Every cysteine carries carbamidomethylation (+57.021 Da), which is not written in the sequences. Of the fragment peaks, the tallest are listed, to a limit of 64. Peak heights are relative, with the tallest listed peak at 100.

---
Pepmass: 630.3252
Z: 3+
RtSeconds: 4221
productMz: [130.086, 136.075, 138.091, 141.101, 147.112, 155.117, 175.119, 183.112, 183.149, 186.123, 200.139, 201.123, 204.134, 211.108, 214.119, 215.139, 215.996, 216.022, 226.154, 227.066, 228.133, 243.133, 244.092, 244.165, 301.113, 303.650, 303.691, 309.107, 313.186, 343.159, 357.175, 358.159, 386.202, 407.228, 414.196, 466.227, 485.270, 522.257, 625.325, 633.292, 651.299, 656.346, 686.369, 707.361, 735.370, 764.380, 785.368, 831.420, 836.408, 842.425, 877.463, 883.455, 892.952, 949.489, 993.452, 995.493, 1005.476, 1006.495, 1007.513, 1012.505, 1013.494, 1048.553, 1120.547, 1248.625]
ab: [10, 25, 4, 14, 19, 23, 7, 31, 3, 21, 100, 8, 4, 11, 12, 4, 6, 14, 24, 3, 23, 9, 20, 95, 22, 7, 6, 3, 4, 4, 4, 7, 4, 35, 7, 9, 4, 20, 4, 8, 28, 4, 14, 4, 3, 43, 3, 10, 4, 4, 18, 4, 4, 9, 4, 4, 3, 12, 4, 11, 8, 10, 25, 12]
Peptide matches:
1. NLDQGIKNELLEDYPK - 0.99
Molecular formula: C83H133N21O29; Protein: DUF1003 domain-containing protein (IGS65_001795, A0AAX1K3G9); Location: 30-45; Taxon: Streptococcus mutans; Precursor neutral mass: 1887.954 Da; Residues whose order the peaks leave open: N1-L2, Q4-K7
Annotation: y1 at 147.11 | y2 at 244.17 | y3 at 407.23 | y4 at 522.26 | y5 at 651.30 | y6 at 764.38 | y7 at 877.46 | y9 at 1120.55 | y14 2+ at 831.42 | b2 at 228.13 | b3 at 343.16 | b8 at 883.46 | b9 at 1012.51 | y1-NH3 at 130.09 | y2-H2O at 226.15 | y5-H2O at 633.29 | b2-NH3 at 211.11 | a2 at 200.14 | internal EL-CO at 215.14 | internal EL at 243.13 | internal DQ at 244.09 | internal DQG at 301.11 | internal LDQ at 357.18 | internal LED at 358.16 | internal LDQG at 414.20 | internal IKNE at 485.27 | Y immonium at 136.08

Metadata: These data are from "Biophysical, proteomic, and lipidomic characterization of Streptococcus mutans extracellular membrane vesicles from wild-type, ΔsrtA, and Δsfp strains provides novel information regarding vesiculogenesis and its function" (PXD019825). Biological source: Streptococcus mutans serotype C. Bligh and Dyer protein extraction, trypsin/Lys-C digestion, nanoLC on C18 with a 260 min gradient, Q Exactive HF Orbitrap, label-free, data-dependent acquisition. Conditions of this sample: material: cytoplasmic membrane; medium: Terleckyj defined medium; genotype: wild type. Protease for the digest: trypsin. The instrument was Q Exactive HF.